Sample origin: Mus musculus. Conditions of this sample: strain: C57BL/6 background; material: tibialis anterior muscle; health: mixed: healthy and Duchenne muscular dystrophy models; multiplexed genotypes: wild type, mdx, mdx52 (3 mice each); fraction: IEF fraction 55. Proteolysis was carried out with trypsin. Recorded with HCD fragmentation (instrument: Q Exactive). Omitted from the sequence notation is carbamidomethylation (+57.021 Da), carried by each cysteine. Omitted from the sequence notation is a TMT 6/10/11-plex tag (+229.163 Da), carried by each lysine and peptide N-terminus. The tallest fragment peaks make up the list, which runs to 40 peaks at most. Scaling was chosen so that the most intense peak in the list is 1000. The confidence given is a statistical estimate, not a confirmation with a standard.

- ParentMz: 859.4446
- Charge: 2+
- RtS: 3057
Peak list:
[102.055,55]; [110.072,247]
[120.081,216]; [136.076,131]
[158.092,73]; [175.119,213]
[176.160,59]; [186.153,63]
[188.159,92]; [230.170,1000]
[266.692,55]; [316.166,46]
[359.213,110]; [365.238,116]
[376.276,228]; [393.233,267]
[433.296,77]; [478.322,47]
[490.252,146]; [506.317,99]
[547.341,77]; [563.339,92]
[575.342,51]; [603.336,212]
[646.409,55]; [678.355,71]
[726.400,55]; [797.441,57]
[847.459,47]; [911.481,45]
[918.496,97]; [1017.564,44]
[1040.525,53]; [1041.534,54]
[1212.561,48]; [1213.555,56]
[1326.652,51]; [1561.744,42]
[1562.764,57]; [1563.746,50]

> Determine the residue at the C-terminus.
Arginine (R)

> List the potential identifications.
* YLGYANEVGEAFR (99%)

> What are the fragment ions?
[(230.170, "tag ion"), (393.233, "b1"), (120.081, "imm(F)"), (175.119, "y1"), (136.076, "imm(Y)"), (365.238, "a1"), (506.317, "b2"), (563.339, "b3"), (158.092, "y1-NH3"), (678.355, "y6"), (797.441, "b5"), (1213.555, "y11 M+1"), (726.400, "b4"), (102.055, "imm(E)"), (1041.534, "b7 M+1"), (1040.525, "b7"), (1212.561, "y11"), (478.322, "a2"), (911.481, "b6")]

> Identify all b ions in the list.
b1, b2, b3, b4, b5, b6 and b7.

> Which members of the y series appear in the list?
y1, y6 and y11.